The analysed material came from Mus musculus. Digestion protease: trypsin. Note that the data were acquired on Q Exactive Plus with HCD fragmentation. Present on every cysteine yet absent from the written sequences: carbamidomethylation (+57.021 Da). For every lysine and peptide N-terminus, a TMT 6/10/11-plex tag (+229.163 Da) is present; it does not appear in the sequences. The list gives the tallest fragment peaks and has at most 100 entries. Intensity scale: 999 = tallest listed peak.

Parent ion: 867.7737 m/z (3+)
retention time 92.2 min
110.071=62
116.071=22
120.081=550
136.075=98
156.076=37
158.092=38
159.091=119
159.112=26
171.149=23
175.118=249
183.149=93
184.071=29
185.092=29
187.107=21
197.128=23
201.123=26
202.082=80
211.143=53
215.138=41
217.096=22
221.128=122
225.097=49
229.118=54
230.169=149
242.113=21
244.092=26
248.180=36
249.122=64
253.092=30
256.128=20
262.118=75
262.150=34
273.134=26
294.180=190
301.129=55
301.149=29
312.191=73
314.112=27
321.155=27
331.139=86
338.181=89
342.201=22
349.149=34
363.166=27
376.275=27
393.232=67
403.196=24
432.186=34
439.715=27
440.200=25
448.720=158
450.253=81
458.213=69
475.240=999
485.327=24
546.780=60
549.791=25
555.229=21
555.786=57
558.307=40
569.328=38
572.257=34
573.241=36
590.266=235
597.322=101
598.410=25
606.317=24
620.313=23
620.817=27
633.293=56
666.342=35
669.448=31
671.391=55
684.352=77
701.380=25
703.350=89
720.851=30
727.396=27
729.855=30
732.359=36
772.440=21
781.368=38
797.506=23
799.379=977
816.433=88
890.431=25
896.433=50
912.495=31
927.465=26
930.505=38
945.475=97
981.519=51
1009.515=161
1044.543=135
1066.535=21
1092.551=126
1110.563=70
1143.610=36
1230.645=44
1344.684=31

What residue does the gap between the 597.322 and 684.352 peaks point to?
The gap equals 87.030 and corresponds to serine (S), which has a residue mass of 87.032.

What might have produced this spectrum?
{"YGFSDPLTFNSVVELIN[+0.9840]HYR": "very high"}

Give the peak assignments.
mz,ion
475.24,y3
799.38,b5
120.08,immonium F
175.12,y1
590.27,y4
294.18,int(PLT-H2O)
1009.52,b7
230.17,intact tag
1044.54,y8
1092.55,b8-H2O
221.13,int(TF-CO)
597.32,b3
136.08,immonium Y
945.48,y7
183.15,int(PL-CO)
338.18,y2
703.35,y5
816.43,y6
331.14,int(FNS-H2O)
450.25,b2
202.08,int(NS)
684.35,b4
262.12,int(FN)
312.19,int(PLT)
1110.56,b8
458.21,y3-NH3
393.23,b1
249.12,int(TF)
110.07,immonium H
301.13,int(HY)
229.12,int(VE)
211.14,int(PL)
981.52,a7
896.43,b6
225.10,int(N[+0.9840]H-CO)
1230.65,y10
215.14,int(LT)
158.09,y1-NH3
781.37,b5-H2O
569.33,a3
1143.61,y9
573.24,y4-NH3
666.34,b4-H2O
349.15,int(FNS)
572.26,y4-H2O
1344.68,y11
253.09,int(N[+0.9840]H)
184.07,int(NS-H2O)
301.15,int(NSV)
321.16,y2-NH3
363.17,int(TFN)
927.47,y7-H2O
273.13,int(HY-CO)
201.12,int(VE-CO)
159.11,int(SV-CO)
197.13,int(LT-H2O)
342.20,int(VEL)
187.11,int(SV)

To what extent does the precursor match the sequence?
With a calculated m/z of 867.7777, the error comes to -4.7 ppm.

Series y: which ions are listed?
y1, y2, y3, y4, y5, y6, y7, y8, y9, y10 and y11.